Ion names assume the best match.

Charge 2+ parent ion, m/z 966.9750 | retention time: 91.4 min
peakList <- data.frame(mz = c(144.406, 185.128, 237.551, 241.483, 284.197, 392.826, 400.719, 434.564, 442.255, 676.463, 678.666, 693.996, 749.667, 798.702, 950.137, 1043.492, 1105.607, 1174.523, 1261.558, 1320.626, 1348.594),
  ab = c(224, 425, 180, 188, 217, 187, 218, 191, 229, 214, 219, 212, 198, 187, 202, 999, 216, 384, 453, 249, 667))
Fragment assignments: y_9 at 1043.492, y_10 at 1174.523, y_11 at 1261.558, y_12 at 1348.594, b_2 at 185.128, b_3 at 284.197
First choice: ALVSTISSMPFSEAEAHR
Est. probability: 90%
Chemical formula: C83H133N23O28S | Precursor error: -2.9 ppm | Share of listed intensity explained: 50% | Cleavages seen: 6 of 17

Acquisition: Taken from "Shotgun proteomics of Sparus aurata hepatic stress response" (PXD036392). The sample is from Sparus aurata. Experimental condition: material: liver; trial: hypoxia; time: 48 h. Digestion protease: trypsin. Data were collected on Q Exactive.